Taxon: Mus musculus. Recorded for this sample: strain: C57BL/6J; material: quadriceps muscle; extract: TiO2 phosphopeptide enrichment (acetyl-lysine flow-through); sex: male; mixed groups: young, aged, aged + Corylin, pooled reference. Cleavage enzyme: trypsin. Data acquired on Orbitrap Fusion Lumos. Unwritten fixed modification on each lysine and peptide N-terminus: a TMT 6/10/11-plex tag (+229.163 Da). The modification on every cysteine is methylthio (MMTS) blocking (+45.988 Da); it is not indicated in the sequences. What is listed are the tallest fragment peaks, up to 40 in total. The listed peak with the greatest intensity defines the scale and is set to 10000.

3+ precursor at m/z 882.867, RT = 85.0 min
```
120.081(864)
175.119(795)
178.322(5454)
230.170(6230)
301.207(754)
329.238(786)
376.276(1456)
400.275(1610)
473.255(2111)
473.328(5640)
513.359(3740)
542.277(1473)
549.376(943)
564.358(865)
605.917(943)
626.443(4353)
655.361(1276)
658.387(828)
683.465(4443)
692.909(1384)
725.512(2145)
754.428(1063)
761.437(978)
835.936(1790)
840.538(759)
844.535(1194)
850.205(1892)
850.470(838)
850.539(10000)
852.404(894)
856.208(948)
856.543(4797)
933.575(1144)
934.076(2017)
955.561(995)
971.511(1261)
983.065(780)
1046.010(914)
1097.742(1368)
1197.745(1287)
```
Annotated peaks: 376.276 y1 +K, 473.328 y2 +P, 683.465 y4 +PL, 1097.742 y6 +GK, 549.376 y6^2+, 605.917 y7^2+ +L, 301.207 b1 +A, 473.255 b3 +GD, 852.404 b6 +S(+79.97)IV, 542.277 b4-H3PO4, 655.361 b5-H3PO4, 754.428 b6-H3PO4, 933.575 b15-H3PO4^2+, 850.205 precursor-H3PO4^3+, 230.170 tag ion, 934.076 b15-H3PO4^2+ 13C
Sequences that fit:
- AGDS(+79.97)IVLSAISILGKPLPK [99%]
Matched intensity: 41%; Backbone bonds with an ion: 8 of 18; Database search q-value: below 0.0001; Protein: Titin (Ttn, A2ASS6); Measured neutral mass: 2645.579 Da